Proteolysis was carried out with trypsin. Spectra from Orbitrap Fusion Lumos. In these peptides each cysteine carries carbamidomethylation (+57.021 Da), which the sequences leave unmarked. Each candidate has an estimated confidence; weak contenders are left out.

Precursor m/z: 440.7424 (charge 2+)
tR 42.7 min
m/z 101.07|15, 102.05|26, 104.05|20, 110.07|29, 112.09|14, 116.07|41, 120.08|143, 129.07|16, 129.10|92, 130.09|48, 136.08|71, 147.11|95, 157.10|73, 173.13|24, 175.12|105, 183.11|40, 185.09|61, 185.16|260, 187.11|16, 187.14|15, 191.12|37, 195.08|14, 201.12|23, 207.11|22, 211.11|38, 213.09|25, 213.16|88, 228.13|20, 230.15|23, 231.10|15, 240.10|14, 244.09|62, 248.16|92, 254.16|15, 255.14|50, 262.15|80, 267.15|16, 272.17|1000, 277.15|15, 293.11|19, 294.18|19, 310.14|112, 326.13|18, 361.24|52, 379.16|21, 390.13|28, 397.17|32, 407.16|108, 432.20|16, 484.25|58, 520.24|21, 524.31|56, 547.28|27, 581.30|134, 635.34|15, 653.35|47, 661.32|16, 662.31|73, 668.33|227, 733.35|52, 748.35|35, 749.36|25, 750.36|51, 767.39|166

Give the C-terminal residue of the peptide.
K (lysine).

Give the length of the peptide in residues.
Number of residues: 7.

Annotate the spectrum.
{"102.05": "imm. E", "129.10": "y1-H2O", "130.09": "y1-NH3", "136.08": "imm. Y", "147.11": "y1", "211.11": "b2-NH3", "228.13": "b2", "230.15": "y2-H2O", "248.16": "y2", "361.24": "y3", "520.24": "b4", "524.31": "y4", "635.34": "y5-H2O", "653.35": "y5", "750.36": "y6-NH3", "767.39": "y6"}

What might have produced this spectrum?
INEYLTK (99%)

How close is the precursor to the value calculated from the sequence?
Since the calculated m/z is 440.7424, the error works out to +0.1 ppm.